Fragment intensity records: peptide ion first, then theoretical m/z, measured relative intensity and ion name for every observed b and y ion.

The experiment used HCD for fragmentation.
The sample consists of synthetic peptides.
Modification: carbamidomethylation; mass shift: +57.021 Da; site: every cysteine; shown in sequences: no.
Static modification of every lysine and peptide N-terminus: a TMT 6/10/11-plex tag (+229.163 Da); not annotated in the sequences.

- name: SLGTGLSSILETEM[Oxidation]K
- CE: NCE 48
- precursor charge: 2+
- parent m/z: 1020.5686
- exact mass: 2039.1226
mz	Relative	Annotation
317.202	100	b1
376.276	34	y1
430.286	28	b2
487.308	42	b3
588.355	36	b4
645.377	56	b5
758.461	31	b6
845.493	21	b7
932.525	26	b8
1045.609	7	b9
1158.693	4	b10
$$$$

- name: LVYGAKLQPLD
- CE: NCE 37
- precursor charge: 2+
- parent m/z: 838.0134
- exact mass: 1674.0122
mz	Relative	Annotation
247.129	5	y2
343.254	48	b1
344.182	11	y3
442.323	39	b2
545.855	32	b6 2+
602.397	34	b7 2+
605.386	15	b3
662.407	15	b4
666.426	100	b8 2+
714.953	3	b9 2+
733.445	16	b5
771.495	12	b10 2+
942.582	7	y6
1013.619	5	y7
1070.641	12	y8
1090.703	13	b6
1203.786	9	b7
1233.704	16	y9
1331.845	10	b8
1332.772	12	y10
$$$$

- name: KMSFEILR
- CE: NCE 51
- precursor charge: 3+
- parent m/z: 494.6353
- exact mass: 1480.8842
mz	Relative	Annotation
175.119	100	y1
288.203	11	y2
294.218	16	b1 2+
359.738	19	b2 2+
401.287	17	y3
403.254	45	b3 2+
476.788	10	b4 2+
530.330	6	y4
541.309	8	b5 2+
587.428	6	b1
677.398	5	y5
718.469	3	b2
764.430	6	y6
805.501	4	b3
895.471	7	y7
952.569	1	b4
1081.612	1	b5
$$$$

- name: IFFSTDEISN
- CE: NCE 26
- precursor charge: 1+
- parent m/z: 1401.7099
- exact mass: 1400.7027
mz	Relative	Annotation
343.254	12	b1
490.323	16	b2
637.391	24	b3
724.423	15	b4
825.471	12	b5
912.395	3	y8
940.498	54	b6
1059.463	6	y9
1069.540	74	b7
1182.624	100	b8
1269.656	45	b9
$$$$